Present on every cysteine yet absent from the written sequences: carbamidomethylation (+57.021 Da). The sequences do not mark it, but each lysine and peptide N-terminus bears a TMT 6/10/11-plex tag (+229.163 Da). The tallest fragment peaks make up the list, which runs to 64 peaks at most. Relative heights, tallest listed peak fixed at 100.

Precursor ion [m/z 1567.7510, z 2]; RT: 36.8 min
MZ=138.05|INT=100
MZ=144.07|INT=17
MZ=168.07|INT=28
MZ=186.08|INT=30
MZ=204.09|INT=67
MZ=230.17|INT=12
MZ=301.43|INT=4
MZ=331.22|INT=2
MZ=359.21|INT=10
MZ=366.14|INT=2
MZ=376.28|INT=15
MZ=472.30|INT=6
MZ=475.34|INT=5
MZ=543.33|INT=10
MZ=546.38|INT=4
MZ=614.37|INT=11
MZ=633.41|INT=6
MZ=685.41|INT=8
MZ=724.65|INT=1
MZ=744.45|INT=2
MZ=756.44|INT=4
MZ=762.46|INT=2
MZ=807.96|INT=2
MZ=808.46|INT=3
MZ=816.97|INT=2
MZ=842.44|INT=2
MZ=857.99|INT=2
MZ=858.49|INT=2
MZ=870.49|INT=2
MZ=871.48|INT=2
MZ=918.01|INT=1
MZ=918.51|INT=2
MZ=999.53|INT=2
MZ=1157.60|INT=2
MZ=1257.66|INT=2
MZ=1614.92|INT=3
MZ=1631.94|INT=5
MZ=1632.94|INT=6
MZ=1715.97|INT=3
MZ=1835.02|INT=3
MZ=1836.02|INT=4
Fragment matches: 376.28 = y1; 475.34 = y2; 546.38 = y3; 633.41 = y4; 762.46 = y5; 359.21 = b1; 472.30 = b2; 543.33 = b3; 614.37 = b4; 685.41 = b5; 756.44 = b6; 870.49 = b7; 999.53 = b8; 1157.60 = b10; 744.45 = y5-H2O; 858.49 = y6-H2O; 331.22 = a1; 138.05 = ox HexNAc fragment; 144.07 = ox HexNAc fragment; 168.07 = ox HexNAc-2H2O; 186.08 = ox HexNAc-H2O; 204.09 = ox HexNAc; 366.14 = ox HexHexNAc; 918.01 = Y1++; 1631.94 = Y0; 1835.02 = Y1; 230.17 = intact tag; 918.51 = Y1++ M+1; 1632.94 = Y0 M+1; 1836.02 = Y1 M+1
Top hit: ELAAAAN[Glycan:HexNAc5Hex3]ESAVK with an M+1 precursor
Assignment confidence: 90%
PTMs: an N-glycan of composition HexNAc5Hex3 on N7
Formula: C123[13C]8H219N21[15N]2O63
Matched intensity: 94%
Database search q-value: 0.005
Source protein: Laminin subunit alpha-1 (Lama1, P19137)
Species: Mus musculus

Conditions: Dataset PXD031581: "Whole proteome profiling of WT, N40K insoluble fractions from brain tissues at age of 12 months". In terms of species, the sample is from Mus musculus. The sample: run type: fraction series; material: hippocampus; time: 12 months of age; extract: RIPA-insoluble fraction (8 M urea, 2% SDS); tmt mix: wild type and N40K transgenic; fraction: 32. The digest was prepared with trypsin. MS instrument: Q Exactive HF | fragmentation: HCD.